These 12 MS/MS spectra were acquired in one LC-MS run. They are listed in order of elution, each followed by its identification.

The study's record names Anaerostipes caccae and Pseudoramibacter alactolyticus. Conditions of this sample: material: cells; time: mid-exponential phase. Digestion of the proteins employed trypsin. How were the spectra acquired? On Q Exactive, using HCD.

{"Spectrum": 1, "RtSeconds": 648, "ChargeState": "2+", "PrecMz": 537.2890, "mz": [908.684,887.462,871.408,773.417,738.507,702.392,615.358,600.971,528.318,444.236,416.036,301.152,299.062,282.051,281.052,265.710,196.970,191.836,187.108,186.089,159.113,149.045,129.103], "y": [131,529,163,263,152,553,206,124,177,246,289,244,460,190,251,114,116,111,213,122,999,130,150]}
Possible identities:
1. SVNASSPQKR | 99%
Chemical formula: C43H76N16O16; Monoisotopic mass: 1072.5625 Da; Organism: Anaerostipes caccae; Residues whose order the peaks leave open: S1-V2, P7-R10
Annotation: 528.32 [y4] | 615.36 [y5] | 702.39 [y6] | 773.42 [y7] | 887.46 [y8] | 444.24 [y8++] | 187.11 [b2] | 301.15 [b3] | 159.11 [a2] | 186.09 [int. NA]

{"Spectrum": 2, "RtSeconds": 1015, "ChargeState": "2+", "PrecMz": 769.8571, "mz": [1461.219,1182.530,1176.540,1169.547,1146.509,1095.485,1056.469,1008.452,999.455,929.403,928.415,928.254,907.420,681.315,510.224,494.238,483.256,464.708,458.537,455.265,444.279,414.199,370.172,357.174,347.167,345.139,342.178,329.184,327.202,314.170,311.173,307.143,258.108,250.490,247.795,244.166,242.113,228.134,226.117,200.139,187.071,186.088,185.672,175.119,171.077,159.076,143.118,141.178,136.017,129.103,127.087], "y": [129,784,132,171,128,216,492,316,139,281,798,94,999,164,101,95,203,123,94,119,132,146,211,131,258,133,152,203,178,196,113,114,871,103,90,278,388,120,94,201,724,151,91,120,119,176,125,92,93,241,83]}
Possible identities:
1. GEAVSSTPESTVSC[Carbamidomethyl]K | 99%
Chemical formula: C61H103N17O27S; Monoisotopic mass: 1537.6930 Da; Organism: Anaerostipes caccae; Residues whose order the peaks leave open: G1-E2, P8-E9, S10-S13, C14-K15
Annotation: 307.14 [y2] | 681.32 [y6] | 907.42 [y8] | 1008.45 [y9] | 1095.49 [y10] | 1182.53 [y11] | 187.07 [b2] | 258.11 [b3] | 357.17 [b4] | 129.10 [y1-H2O] | 159.08 [a2] | 329.18 [a4]

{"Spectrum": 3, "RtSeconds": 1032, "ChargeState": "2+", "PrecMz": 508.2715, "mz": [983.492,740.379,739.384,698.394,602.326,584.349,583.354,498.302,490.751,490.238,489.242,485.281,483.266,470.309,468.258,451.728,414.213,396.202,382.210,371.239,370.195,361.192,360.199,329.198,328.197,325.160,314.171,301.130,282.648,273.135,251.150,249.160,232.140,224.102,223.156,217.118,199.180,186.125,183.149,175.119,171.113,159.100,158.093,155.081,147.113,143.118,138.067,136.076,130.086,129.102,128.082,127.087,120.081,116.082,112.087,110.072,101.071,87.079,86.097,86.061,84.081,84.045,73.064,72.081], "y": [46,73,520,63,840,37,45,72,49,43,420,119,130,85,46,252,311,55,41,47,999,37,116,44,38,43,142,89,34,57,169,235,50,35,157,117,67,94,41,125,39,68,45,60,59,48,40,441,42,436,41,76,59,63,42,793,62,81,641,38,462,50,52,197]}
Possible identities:
1. LYHLEQGR | 99%
Chemical formula: C45H70N14O13; Monoisotopic mass: 1014.5247 Da; Organism: Anaerostipes caccae; Residues whose order the peaks leave open: none
Annotation: 175.12 [y1] | 232.14 [y2] | 360.20 [y3] | 489.24 [y4] | 602.33 [y5] | 739.38 [y6] | 370.20 [y6++] | 451.73 [y7++] | 414.21 [b3] | 158.09 [y1-NH3] | 361.19 [y6-H2O++] | 396.20 [b3-H2O] | 249.16 [a2] | 223.16 [int. HL-CO] | 251.15 [int. HL] | 273.14 [int. YH-CO] | 301.13 [int. YH] | 84.05 [Imm-E-H2O] | 86.10 [Imm-L/I] | 101.07 [Imm-Q] | 110.07 [Imm-H] | 112.09 [Imm-R-NH3] | 136.08 [Imm-Y]

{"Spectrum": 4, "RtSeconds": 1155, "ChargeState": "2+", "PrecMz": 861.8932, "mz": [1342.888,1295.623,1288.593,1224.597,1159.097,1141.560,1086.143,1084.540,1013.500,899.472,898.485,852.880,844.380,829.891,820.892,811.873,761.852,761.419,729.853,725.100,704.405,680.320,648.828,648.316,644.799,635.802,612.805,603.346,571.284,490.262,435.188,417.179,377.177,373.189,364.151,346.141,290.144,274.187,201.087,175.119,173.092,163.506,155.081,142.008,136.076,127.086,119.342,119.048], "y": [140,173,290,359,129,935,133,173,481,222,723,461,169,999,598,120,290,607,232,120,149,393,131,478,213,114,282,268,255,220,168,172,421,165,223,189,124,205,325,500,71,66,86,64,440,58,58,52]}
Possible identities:
1. EAYAM[Oxidation]GADHGTLISDR | 99%
Chemical formula: C71H111N21O27S; Monoisotopic mass: 1721.7679 Da; Organism: Anaerostipes caccae; Residues whose order the peaks leave open: E1-A2, G10-T11
Annotation: 175.12 [y1] | 290.14 [y2] | 377.18 [y3] | 490.26 [y4] | 603.35 [y5] | 761.42 [y7] | 898.49 [y8] | 1013.50 [y9] | 1084.54 [y10] | 1141.56 [y11] | 571.28 [y11++] | 1288.59 [y12] | 644.80 [y12++] | 680.32 [y13++] | 761.85 [y14++] | 201.09 [b2] | 364.15 [b3] | 435.19 [b4] | 1224.60 [y12-CH4SO] | 612.81 [y12-CH4SO++] | 635.80 [y12-H2O++] | 648.32 [y13-CH4SO++] | 729.85 [y14-CH4SO++] | 346.14 [b3-H2O] | 417.18 [b4-H2O] | 173.09 [a2] | 829.89 [prec-CH4SO++] | 852.88 [prec-H2O++] | 136.08 [Imm-Y]

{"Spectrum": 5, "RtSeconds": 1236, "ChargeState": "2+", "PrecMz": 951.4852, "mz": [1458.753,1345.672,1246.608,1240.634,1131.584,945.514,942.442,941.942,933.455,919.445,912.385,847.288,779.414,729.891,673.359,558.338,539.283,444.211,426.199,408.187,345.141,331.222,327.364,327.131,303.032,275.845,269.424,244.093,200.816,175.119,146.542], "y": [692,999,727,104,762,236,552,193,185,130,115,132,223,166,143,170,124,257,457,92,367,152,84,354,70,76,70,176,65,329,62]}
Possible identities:
1. ENTVIVDGEGSKDAIQAR | 99%
Chemical formula: C78H132N24O31; Monoisotopic mass: 1900.9490 Da; Organism: Anaerostipes caccae; Residues whose order the peaks leave open: E1-N2, G8-E9, G10-K12, A14-A17
Annotation: 175.12 [y1] | 558.34 [y5] | 673.36 [y6] | 945.51 [y9] | 1131.58 [y11] | 1246.61 [y12] | 1345.67 [y13] | 1458.75 [y14] | 729.89 [y14++] | 779.41 [y15++] | 244.09 [b2] | 345.14 [b3] | 444.21 [b4] | 327.13 [b3-H2O] | 426.20 [b4-H2O] | 539.28 [b5-H2O]

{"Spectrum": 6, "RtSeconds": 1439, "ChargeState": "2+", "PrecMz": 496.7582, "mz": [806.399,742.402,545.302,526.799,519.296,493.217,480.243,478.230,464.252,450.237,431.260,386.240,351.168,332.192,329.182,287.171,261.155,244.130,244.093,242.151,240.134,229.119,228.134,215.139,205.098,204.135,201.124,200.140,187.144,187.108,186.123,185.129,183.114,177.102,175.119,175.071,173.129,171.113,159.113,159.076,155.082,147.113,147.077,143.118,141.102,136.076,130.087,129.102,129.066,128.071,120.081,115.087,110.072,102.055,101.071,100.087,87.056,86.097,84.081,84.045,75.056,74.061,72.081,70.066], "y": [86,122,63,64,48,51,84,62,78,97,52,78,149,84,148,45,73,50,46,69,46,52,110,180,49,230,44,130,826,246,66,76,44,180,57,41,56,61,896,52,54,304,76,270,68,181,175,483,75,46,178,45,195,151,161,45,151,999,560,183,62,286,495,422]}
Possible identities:
1. SVENIVGM[Oxidation]K | 95%
Chemical formula: C41H73N11O15S; Monoisotopic mass: 991.5008 Da; Organism: Anaerostipes caccae; Residues whose order the peaks leave open: S1-V2, E3-I5, G7-M8
Annotation: 147.11 [y1] | 351.17 [y3] | 450.24 [y4] | 806.40 [y7] | 187.11 [b2] | 129.10 [y1-H2O] | 130.09 [y1-NH3] | 287.17 [y3-CH4SO] | 386.24 [y4-CH4SO] | 159.11 [a2] | 72.08 [Imm-V] | 84.05 [Imm-E-H2O] | 84.08 [Imm-K-NH3] | 86.10 [Imm-L/I] | 87.06 [Imm-N] | 102.06 [Imm-E]
Likely also present: SSYVHGVTINVAGGK (3+, m/z 496.93): 175.07 [b2] | 204.14 [y2] | 261.16 [y3] | 332.19 [y4] | 431.26 [y5] | 545.30 [y6]

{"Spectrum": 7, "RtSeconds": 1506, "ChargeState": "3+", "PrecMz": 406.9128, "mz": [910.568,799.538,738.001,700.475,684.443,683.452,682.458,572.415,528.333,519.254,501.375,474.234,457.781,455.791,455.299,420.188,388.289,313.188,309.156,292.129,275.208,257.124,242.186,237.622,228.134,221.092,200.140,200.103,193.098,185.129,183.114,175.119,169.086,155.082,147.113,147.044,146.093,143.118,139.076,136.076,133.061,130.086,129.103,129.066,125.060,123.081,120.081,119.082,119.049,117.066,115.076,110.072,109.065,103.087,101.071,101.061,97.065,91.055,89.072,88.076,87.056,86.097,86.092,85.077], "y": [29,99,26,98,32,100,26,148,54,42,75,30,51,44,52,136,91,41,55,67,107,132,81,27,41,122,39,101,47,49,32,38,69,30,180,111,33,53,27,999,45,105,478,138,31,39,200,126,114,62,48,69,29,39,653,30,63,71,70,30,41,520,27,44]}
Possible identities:
1. YGAQVQALLKK | 99%
Chemical formula: C56H95N15O15; Monoisotopic mass: 1217.7132 Da; Organism: Anaerostipes caccae; Residues whose order the peaks leave open: none
Annotation: 147.11 [y1] | 275.21 [y2] | 388.29 [y3] | 501.38 [y4] | 572.42 [y5] | 700.48 [y6] | 799.54 [y7] | 528.33 [y10++] | 221.09 [b2] | 292.13 [b3] | 420.19 [b4] | 519.25 [b5] | 129.10 [y1-H2O] | 130.09 [y1-NH3] | 683.45 [y6-NH3] | 910.57 [y8-NH3] | 455.79 [y8-NH3++] | 193.10 [a2] | 129.07 [int. GA] | 185.13 [int. AL] | 200.10 [int. AQ] | 200.14 [int. QV-CO] | 228.13 [int. QV] | 242.19 [int. LK] | 257.12 [int. GAQ] | 313.19 [int. QAL] | 86.10 [Imm-L/I] | 101.07 [Imm-Q] | 136.08 [Imm-Y]

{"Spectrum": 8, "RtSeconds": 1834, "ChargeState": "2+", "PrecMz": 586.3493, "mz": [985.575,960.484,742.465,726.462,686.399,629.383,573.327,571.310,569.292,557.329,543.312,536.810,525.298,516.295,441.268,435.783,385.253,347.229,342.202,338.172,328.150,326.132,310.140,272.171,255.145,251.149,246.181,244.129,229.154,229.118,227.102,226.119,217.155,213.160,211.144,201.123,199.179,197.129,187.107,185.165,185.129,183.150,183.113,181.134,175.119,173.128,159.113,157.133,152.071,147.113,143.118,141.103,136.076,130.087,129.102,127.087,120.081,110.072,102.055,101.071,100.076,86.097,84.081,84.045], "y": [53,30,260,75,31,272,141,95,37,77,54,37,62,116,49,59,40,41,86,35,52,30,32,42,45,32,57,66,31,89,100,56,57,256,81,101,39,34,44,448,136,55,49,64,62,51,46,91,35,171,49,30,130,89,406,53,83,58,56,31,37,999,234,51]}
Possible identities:
1. VSDKLLMIPR | 99%
Chemical formula: C52H94N14O14S; Monoisotopic mass: 1170.6795 Da; Organism: Anaerostipes caccae; Residues whose order the peaks leave open: none
Annotation: 175.12 [y1] | 272.17 [y2] | 385.25 [y3] | 516.30 [y4] | 629.38 [y5] | 742.47 [y6] | 435.78 [y7++] | 985.58 [y8] | 536.81 [y9++] | 187.11 [b2] | 543.31 [b5] | 255.15 [y2-NH3] | 525.30 [b5-H2O] | 159.11 [a2] | 84.08 [Imm-K-NH3] | 86.10 [Imm-L/I]

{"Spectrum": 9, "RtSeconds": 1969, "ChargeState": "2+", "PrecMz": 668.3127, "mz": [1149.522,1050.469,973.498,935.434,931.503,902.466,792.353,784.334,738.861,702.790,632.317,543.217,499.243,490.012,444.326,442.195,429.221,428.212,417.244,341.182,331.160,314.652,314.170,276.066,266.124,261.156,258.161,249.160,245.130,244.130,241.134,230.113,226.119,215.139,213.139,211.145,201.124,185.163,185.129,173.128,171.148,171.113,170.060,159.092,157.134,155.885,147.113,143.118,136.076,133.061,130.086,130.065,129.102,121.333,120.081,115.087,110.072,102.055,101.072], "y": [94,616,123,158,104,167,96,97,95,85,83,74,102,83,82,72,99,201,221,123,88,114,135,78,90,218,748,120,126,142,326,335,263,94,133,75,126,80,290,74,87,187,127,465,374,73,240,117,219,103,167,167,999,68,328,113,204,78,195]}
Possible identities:
1. WVDC[Carbamidomethyl]MNLGVNK | 99%
Chemical formula: C57H90N16O17S2; Monoisotopic mass: 1334.6111 Da; Organism: Anaerostipes caccae; Residues whose order the peaks leave open: C4-L7, G8-V9
Annotation: 147.11 [y1] | 261.16 [y2] | 417.24 [y4] | 935.43 [y8] | 1050.47 [y9] | 1149.52 [y10] | 129.10 [y1-H2O] | 130.09 [y1-NH3] | 244.13 [y2-NH3] | 258.16 [a2] | 159.09 [Imm-W]

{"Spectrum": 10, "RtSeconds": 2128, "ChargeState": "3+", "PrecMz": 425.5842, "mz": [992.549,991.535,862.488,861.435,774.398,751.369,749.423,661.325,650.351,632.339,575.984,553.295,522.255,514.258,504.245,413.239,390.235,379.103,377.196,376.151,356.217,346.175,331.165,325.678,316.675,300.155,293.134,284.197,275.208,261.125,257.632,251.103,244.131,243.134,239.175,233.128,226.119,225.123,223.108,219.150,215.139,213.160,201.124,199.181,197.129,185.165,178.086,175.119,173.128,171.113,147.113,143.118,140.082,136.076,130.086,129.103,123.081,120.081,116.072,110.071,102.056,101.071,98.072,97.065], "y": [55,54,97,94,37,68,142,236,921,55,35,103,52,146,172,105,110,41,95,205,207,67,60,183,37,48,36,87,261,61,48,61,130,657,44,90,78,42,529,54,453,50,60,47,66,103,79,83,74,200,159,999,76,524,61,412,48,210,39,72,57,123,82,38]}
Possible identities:
1. GLIELVPYDKK | 99%
Chemical formula: C60H99N13O17; Monoisotopic mass: 1273.7282 Da; Organism: Anaerostipes caccae; Residues whose order the peaks leave open: G1-L2
Annotation: 147.11 [y1] | 275.21 [y2] | 390.24 [y3] | 553.30 [y4] | 650.35 [y5] | 325.68 [y5++] | 749.42 [y6] | 171.11 [b2] | 284.20 [b3] | 413.24 [b4] | 129.10 [y1-H2O] | 130.09 [y1-NH3] | 632.34 [y5-H2O] | 316.68 [y5-H2O++] | 143.12 [a2] | 185.17 [int. LV-CO] | 197.13 [int. VP] | 213.16 [int. LV] | 215.14 [int. IE-CO] | 225.12 [int. IE-H2O] | 233.13 [int. PY-CO] | 243.13 [int. IE] | 244.13 [int. DK] | 261.13 [int. PY] | 356.22 [int. LIE] | 376.15 [int. PYD] | 504.25 [int. PYDK] | 102.06 [Imm-E] | 136.08 [Imm-Y]
Likely also present: SYYSIFHAMR (3+, m/z 425.54): 175.12 [y1] | 251.10 [b2] | 377.20 [y3] | 514.26 [y4] | 661.33 [y5] | 861.44 [y7]

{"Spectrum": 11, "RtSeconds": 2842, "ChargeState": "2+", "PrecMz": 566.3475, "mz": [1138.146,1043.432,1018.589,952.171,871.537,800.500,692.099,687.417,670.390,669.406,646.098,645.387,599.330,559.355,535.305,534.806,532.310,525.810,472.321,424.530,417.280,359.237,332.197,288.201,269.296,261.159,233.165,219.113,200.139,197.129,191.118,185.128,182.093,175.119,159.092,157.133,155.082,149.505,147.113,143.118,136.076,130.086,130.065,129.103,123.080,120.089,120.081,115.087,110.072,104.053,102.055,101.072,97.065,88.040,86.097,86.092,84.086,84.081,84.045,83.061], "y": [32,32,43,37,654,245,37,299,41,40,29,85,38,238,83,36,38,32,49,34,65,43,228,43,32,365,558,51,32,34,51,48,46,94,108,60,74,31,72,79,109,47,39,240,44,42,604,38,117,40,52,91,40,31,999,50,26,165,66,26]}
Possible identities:
1. LFALQSIAIR | 99%
Chemical formula: C53H90N14O13; Monoisotopic mass: 1130.6812 Da; Organism: Anaerostipes caccae; Residues whose order the peaks leave open: none
Annotation: 175.12 [y1] | 288.20 [y2] | 359.24 [y3] | 472.32 [y4] | 559.36 [y5] | 687.42 [y6] | 800.50 [y7] | 871.54 [y8] | 1018.59 [y9] | 261.16 [b2] | 332.20 [b3] | 669.41 [y6-H2O] | 670.39 [y6-NH3] | 233.17 [a2] | 157.13 [int. AL-CO] | 185.13 [int. AL] | 191.12 [int. FA-CO] | 219.11 [int. FA] | 84.05 [Imm-Q-NH3] | 86.10 [Imm-L/I] | 101.07 [Imm-Q] | 120.08 [Imm-F]

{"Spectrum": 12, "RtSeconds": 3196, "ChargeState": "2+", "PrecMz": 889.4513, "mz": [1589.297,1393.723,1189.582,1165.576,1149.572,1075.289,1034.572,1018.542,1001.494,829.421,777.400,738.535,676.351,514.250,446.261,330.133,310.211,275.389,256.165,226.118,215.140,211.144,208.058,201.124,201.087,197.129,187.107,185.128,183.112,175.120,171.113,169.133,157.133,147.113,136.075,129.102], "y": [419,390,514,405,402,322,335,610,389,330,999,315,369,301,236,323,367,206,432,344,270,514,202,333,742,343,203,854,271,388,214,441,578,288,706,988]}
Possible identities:
1. ALAEEVM[Oxidation]QLTTEAEVK | 99%
Chemical formula: C75H128N18O29S; Monoisotopic mass: 1776.8815 Da; Organism: Anaerostipes caccae; Residues whose order the peaks leave open: A1-L2, Q8-L9, T11-E12, A13-V15
Annotation: 147.11 [y1] | 446.26 [y4] | 676.35 [y6] | 777.40 [y7] | 1018.54 [y9] | 1165.58 [y10] | 185.13 [b2] | 256.17 [b3] | 514.25 [b5] | 1001.49 [b9] | 129.10 [y1-H2O] | 157.13 [a2]